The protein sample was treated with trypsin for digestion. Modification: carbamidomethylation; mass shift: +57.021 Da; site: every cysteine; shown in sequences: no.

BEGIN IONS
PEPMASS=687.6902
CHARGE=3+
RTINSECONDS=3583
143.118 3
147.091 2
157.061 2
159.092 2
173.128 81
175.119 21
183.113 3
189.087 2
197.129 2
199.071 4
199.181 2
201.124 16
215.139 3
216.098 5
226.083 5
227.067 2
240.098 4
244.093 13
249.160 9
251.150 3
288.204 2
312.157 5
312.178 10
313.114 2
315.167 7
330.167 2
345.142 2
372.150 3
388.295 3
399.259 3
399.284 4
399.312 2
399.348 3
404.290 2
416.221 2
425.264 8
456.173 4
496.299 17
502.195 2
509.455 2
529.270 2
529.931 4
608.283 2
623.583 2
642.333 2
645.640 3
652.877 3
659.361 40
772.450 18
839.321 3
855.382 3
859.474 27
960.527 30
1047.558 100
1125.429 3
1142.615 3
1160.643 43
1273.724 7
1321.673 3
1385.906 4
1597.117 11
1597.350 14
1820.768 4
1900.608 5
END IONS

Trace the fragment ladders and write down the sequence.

The neutral mass is 2060.049 Da for the 3+ precursor at m/z 687.6902.

y ladder (C-terminus first), start = water + proton (19.018):
y1 175.119: +156.101 = R
y2 312.178: +137.059 = H
y3 425.264: +113.086 = L/I
y4 496.299: +71.035 = A
y5 659.361: +163.062 = Y
y6 772.450: +113.089 = L/I
y7 859.474: +87.024 = S
y8 960.527: +101.053 = T
y9 1047.558: +87.031 = S
y10 1160.643: +113.085 = L/I
y11 1273.724: +113.081 = L/I
Interval from the last y ion to the full peptide (MH+): 787.33 = unidentified residues

Start at 1.007 (a proton) and follow the b series from the N-terminus:
b2 201.124: +200.117 = a gap that could be L/I + S, or T + V
b3 315.167: +114.043 = N

Given the precursor mass, the b ion at 315.167 and the y ion at 1273.724 break bonds that are 473.17 apart: unidentified residues

So far the sequence reads <gap 200.117>N<gap 473.17>LLSTSLYALHR, with masses in place of the unread parts. Leu and Ile weigh the same, so both are written L.

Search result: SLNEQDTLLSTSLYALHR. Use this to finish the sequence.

SL weighs 200.116, for the gap of 200.117.
EQDT weighs 473.176, for the gap of 473.17.
Peptide mass: 2060.054 Da (calculated).

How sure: 99%
Peak labels: 175.12 (y1); 312.18 (y2); 425.26 (y3); 496.30 (y4); 659.36 (y5); 772.45 (y6); 859.47 (y7); 960.53 (y8); 1047.56 (y9); 1160.64 (y10); 1273.72 (y11); 201.12 (b2); 315.17 (b3); 642.33 (y5-NH3); 183.11 (b2-H2O); 173.13 (a2); 189.09 (internal ST); 197.13 (internal TL-H2O); 215.14 (internal TL); 216.10 (internal NE-CO); 226.08 (internal NE-H2O); 244.09 (internal NE); 251.15 (internal LH); 312.16 (internal DTL-H2O); 330.17 (internal DTL); 345.14 (internal QDT); 372.15 (internal NEQ)